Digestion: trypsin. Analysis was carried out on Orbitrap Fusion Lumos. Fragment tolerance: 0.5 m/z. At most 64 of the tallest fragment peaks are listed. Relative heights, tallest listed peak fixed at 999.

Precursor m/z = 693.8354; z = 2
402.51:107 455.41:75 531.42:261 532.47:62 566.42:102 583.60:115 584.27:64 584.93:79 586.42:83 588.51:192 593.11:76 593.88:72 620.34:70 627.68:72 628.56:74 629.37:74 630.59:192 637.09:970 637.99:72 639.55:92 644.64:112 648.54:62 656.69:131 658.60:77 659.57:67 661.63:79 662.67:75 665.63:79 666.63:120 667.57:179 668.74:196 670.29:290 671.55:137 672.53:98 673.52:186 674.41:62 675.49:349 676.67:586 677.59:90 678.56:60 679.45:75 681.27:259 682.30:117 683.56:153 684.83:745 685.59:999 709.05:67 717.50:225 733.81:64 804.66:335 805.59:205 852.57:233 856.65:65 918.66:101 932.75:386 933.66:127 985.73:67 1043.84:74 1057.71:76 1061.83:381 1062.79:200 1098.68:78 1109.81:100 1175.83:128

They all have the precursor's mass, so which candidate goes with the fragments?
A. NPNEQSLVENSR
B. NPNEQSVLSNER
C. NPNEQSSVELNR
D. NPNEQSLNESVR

Answer: C

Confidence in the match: 0.99
Peak identities: y_3 = 402.51, b_4 = 455.41, y_4 = 531.42, y_4 13C = 532.47, b_5-NH3 = 566.42, b_5 = 583.60, y_10(2+) = 588.51, y_5 = 630.59, y_11(2+) = 637.09, b_6 = 670.29, p-H2O(2+) = 684.83, y_6 = 717.50, y_7 = 804.66, y_7 13C = 805.59, b_8 = 856.65, y_8 = 932.75, y_8 13C = 933.66, b_9 = 985.73, y_9-H2O = 1043.84, y_9 = 1061.83, y_9 13C = 1062.79, b_10 = 1098.68, y_10 = 1175.83